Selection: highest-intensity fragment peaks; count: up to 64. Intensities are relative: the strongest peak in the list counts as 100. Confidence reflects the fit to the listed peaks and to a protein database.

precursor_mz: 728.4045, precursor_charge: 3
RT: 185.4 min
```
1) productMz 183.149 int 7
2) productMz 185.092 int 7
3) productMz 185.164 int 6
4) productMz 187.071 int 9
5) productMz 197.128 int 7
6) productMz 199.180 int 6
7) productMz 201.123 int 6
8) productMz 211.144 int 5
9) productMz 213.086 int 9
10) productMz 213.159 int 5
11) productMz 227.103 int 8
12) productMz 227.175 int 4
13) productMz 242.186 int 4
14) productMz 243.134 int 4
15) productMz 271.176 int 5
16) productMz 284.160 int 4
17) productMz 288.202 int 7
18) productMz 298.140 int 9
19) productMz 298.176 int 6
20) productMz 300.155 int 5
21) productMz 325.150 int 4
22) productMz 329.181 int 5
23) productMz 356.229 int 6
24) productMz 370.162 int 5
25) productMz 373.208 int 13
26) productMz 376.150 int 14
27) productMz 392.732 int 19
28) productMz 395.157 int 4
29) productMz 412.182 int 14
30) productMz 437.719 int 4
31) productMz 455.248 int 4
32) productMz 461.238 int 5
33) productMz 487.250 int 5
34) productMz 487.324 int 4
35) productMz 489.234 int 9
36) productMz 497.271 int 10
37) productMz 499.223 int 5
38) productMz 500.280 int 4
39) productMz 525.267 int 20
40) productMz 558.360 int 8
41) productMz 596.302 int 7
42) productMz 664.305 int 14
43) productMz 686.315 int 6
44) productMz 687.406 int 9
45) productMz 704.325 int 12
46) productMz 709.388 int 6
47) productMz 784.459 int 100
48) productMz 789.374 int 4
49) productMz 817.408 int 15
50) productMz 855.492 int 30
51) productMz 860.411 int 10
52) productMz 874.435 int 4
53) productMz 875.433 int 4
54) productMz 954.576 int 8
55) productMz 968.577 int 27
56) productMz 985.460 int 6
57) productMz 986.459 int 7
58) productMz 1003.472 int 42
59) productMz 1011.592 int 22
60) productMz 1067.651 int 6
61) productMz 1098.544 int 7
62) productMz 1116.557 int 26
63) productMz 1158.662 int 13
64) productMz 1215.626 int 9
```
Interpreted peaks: y(4) 487.324, y(5) +A 558.360, y(6) +E 687.406, y(7) +P 784.459, y(7) 2+ 392.732, y(8) +A 855.492, y(9) +L 968.577, y(10) +V 1067.651, b(2) +PD 213.086, b(3) +Y 376.150, b(4) +L 489.234, b(6) +SQ 704.325, b(7) +L 817.408, b(8) +G 874.435, b(9) +E 1003.472, b(10) +L 1116.557, b(11) +V 1215.626, y(2)-H2O 242.186, b(6)-H2O 686.315, b(9)-H2O 985.460, b(10)-H2O 1098.544, a(2) 185.092, a(4) 461.238, int. LV-CO 185.164, int. GE 187.071, int. II-CO 199.180, int. LS 201.123, int. LV 213.159, int. PE 227.103, int. II 227.175, int. EL 243.134, int. APE 298.140, int. LGE 300.155, int. LSQ 329.181, int. PEAN 412.182, int. PEANI 525.267, b(8) 13C 875.433, b(9)-H2O 13C 986.459
Potential peptides: {"PDYLSQLGELVLAPEANIIK": "99%"}
Modifications: none
Chemical formula: C100H163N23O31
Explained intensity: 72%
Backbone bonds with an ion: 14 of 19
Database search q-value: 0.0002
From protein: Isocitrate dehydrogenase [NADP] (icd, Q8KFH5)
Position in protein: 64-83
Order not shown by the fragments: P1-D2, S5-Q6, N17-K20

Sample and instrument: Sample from Chlorobaculum tepidum TLS. Conditions of this sample: material: whole cell lysate; time: 40 hours post incubation. Digestion enzyme: trypsin. Fragmentation technique: HCD.